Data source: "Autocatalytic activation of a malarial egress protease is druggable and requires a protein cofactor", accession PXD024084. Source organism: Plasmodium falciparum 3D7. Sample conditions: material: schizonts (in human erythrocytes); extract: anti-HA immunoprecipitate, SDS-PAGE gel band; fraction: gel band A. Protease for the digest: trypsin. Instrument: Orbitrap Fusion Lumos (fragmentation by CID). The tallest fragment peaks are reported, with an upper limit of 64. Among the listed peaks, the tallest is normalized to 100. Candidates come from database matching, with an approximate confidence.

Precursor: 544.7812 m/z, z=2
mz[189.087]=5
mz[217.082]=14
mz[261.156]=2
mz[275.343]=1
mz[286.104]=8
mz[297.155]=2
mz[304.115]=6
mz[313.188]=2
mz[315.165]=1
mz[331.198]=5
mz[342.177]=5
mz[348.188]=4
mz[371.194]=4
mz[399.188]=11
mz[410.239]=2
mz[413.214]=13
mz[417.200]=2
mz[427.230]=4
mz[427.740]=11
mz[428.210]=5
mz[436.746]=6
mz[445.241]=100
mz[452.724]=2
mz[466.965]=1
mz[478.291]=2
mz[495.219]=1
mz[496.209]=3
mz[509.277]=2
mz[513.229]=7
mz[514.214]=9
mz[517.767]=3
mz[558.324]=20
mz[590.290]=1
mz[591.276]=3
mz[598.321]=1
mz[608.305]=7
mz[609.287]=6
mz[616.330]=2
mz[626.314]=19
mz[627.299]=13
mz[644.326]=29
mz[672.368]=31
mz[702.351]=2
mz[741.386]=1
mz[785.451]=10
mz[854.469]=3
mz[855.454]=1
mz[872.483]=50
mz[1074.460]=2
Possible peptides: {"SESLNLPSNK": "high, 99%"}
Calculated monoisotopic mass: 1087.5510 Da; Explained intensity: 85%; Bond coverage: 7 of 9; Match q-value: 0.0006; Species: Plasmodium falciparum; Observed mass: 1087.548 Da; Specificity: one end was not made by the enzyme
Ion assignments: 261.16 (y2) | 348.19 (y3) | 445.24 (y4) | 558.32 (y5) | 672.37 (y6) | 785.45 (y7) | 872.48 (y8) | 436.75 (y8++) | 217.08 (b2) | 304.12 (b3) | 417.20 (b4) | 644.33 (b6) | 427.23 (y4-H2O) | 428.21 (y4-NH3) | 854.47 (y8-H2O) | 855.45 (y8-NH3) | 427.74 (y8-H2O++) | 286.10 (b3-H2O) | 399.19 (b4-H2O) | 513.23 (b5-H2O) | 514.21 (b5-NH3) | 626.31 (b6-H2O) | 627.30 (b6-NH3) | 189.09 (a2) | 616.33 (a6) | 297.16 (internal SLN-H2O) | 315.17 (internal SLN)